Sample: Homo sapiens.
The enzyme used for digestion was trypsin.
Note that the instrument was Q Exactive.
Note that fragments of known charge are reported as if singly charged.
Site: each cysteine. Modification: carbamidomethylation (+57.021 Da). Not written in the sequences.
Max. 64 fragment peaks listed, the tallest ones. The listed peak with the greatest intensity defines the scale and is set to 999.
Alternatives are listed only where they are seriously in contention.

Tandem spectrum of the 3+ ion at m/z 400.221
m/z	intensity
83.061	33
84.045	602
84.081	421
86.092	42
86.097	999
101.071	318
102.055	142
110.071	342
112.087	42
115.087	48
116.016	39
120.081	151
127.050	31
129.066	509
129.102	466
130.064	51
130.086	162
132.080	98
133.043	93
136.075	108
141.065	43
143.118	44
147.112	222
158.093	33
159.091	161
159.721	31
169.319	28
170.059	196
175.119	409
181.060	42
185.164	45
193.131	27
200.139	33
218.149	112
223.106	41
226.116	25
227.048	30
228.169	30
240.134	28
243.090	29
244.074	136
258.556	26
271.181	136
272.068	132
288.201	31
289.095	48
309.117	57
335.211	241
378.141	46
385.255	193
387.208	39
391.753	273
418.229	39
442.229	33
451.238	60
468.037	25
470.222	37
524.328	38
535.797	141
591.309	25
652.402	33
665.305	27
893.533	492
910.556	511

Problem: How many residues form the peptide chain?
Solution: Residue count: 9.

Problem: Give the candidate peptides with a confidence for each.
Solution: QCQLQRPLR (prob. 0.99)

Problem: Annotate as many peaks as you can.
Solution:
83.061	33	?
84.045	602	Imm-Q-NH3
84.081	421	?
86.092	42	?
86.097	999	Imm-L/I
101.071	318	a1
102.055	142	?
110.071	342	?
112.087	42	Imm-R-NH3
115.087	48	?
116.016	39	?
120.081	151	?
127.050	31	?
129.066	509	?
129.102	466	?
130.064	51	?
130.086	162	?
132.080	98	?
133.043	93	Imm-C(cam)
136.075	108	?
141.065	43	?
143.118	44	?
147.112	222	?
158.093	33	y1-NH3
159.091	161	?
159.721	31	?
169.319	28	?
170.059	196	?
175.119	409	y1
181.060	42	?
185.164	45	?
193.131	27	y3^2
200.139	33	?
218.149	112	?
223.106	41	?
226.116	25	?
227.048	30	?
228.169	30	?
240.134	28	?
243.090	29	?
244.074	136	?
258.556	26	?
271.181	136	y4^2
272.068	132	b2-NH3
288.201	31	y2
289.095	48	b2
309.117	57	?
335.211	241	y5^2
378.141	46	?
385.255	193	y3
387.208	39	?
391.753	273	y6^2
418.229	39	?
442.229	33	?
451.238	60	?
468.037	25	?
470.222	37	?
524.328	38	y4-NH3
535.797	141	y8^2
591.309	25	?
652.402	33	?
665.305	27	?
893.533	492	y7-NH3
910.556	511	y7

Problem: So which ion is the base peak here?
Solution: Peak m/z 86.097 -> Imm-L/I: the immonium ion of leucine or isoleucine.

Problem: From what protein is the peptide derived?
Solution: Endosialin (CD248, Q9HCU0), residues 93 to 101.

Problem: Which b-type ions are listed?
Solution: b2.

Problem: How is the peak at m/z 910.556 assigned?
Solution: m/z 910.556 is y7: the last 7 residues (QLQRPLR), charge 1+.